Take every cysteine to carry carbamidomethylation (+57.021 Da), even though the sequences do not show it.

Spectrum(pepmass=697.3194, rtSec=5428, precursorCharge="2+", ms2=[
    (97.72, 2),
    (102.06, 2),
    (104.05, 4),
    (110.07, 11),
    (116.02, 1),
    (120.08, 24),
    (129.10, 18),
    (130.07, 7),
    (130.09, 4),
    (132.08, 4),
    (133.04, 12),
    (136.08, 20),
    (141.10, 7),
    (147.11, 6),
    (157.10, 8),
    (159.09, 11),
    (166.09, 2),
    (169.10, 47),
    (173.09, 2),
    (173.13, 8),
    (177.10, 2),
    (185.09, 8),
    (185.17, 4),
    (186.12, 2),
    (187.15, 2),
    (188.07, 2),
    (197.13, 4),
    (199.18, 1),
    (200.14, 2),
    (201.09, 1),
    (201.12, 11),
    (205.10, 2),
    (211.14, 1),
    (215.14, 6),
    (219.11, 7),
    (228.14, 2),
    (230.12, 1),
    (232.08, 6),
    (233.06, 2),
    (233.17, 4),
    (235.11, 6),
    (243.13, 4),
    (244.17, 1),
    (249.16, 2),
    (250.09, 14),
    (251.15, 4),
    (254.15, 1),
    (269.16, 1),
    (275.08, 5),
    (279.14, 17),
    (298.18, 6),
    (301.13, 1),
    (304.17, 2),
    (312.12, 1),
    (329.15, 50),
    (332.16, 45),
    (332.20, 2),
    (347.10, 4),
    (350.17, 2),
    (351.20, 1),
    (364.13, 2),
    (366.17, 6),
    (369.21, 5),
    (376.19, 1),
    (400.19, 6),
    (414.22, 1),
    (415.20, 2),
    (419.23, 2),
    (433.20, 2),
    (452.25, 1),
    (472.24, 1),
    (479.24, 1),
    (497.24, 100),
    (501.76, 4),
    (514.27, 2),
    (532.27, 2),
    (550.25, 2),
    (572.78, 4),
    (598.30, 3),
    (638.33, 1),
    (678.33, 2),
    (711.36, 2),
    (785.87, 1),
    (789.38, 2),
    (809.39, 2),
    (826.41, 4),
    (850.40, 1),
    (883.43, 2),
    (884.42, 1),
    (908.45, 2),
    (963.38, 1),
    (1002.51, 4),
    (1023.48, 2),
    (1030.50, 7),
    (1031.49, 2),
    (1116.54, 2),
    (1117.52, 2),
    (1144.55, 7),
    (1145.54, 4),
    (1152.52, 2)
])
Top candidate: SPIYHLDGFNCA 85%; other 15%
Modifications: only the fixed ones; Calculated monoisotopic mass: 1392.6132 Da; Mass error: +7.9 ppm; Intensity explained: 23%; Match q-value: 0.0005; Measured neutral mass: 1392.624 Da; Residues whose order the peaks leave open: S1-P2, Y4-H5, L6-D7, C11-A12
Annotation: immonium H = 110.07, immonium F = 120.08, immonium C(cam) = 133.04, immonium Y = 136.08, a2 = 157.10, b2 = 185.09, y2-H2O = 232.08, y2 = 250.09, b3 = 298.18, y3-NH3 = 347.10, y3 = 364.13, b10++ = 572.78, b5 = 598.30, b7 = 826.41, b8 = 883.43, a9 = 1002.51, b9 = 1030.50, a10 = 1116.54, b10 = 1144.55

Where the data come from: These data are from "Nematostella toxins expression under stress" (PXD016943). Taxon: Nematostella vectensis. Experimental condition: material: whole polyps (3 females pooled); strain: North Carolina population; treatment: control (20 °C, normal conditions). Peptides were generated by digestion with trypsin. The mass spectrometer used was Q Exactive, with HCD as the fragmentation method.